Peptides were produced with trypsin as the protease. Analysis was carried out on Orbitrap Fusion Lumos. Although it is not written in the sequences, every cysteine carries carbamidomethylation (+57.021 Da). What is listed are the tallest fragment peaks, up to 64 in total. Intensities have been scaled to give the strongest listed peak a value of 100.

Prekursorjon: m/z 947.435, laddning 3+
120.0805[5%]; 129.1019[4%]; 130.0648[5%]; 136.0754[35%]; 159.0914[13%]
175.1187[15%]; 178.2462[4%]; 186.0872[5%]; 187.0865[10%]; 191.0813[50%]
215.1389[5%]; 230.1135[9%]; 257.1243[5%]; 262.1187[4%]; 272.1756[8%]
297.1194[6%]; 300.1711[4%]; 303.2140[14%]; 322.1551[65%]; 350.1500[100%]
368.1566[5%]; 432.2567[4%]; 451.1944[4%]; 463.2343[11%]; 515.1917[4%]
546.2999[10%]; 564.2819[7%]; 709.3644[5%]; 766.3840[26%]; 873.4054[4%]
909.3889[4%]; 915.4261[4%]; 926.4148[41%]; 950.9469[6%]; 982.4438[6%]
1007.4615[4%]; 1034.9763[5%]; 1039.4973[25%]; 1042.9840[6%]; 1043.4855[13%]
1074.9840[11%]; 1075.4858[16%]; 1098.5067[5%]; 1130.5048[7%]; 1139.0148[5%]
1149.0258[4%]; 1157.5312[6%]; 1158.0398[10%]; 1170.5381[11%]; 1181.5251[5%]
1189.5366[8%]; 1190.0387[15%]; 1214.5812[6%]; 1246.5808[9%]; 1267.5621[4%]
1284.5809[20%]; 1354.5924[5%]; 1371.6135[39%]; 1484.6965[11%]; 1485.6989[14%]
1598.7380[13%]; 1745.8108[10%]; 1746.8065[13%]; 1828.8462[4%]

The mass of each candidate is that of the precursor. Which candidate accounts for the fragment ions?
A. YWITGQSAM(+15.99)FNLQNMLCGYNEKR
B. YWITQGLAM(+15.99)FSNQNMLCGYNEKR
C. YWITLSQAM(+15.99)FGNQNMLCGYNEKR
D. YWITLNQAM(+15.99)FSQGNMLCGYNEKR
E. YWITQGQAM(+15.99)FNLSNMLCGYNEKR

E = YWITQGQAM(+15.99)FNLSNMLCGYNEKR. Series b and y, matched ions: 15 for A, 16 for B, 15 for C, 16 for D and 22 for E.

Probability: 0.99
Fragment assignments: y1 (175.1187), y2 (303.2140), y3 (432.2567), y4 (546.2999), y5 (709.3644), y6 (766.3840), y7 (926.4148), y8 (1039.4973), y9 (1170.5381), y10 (1284.5809), y11 (1371.6135), y12 (1484.6965), y13 (1598.7380), y14 (1745.8108), y14²⁺ (873.4054), y16²⁺ (982.4438), y18²⁺ (1074.9840), y19²⁺ (1139.0148), y20²⁺ (1189.5366), b2 (350.1500), b3 (463.2343), b4 (564.2819), y7-NH3 (909.3889), y10-NH3 (1267.5621), y11-NH3 (1354.5924), y15-CH4SO (1828.8462), y18-CH4SO²⁺ (1042.9840), y19-NH3²⁺ (1130.5048), y20-CH4SO²⁺ (1157.5312), a2 (322.1551), int(QG) (186.0872), int(IT) (215.1389), int(TQ) (230.1135), int(GQA) (257.1243), int(FN) (262.1187), int(WI-CO) (272.1756), int(WI) (300.1711), immonium F (120.0805), immonium Y (136.0754), immonium W (159.0914), y18-CH4SO²⁺ iso1 (1043.4855), y18²⁺ iso1 (1075.4858), y20-CH4SO²⁺ iso1 (1158.0398), y20²⁺ iso1 (1190.0387), y12 iso1 (1485.6989), y14 iso1 (1746.8065)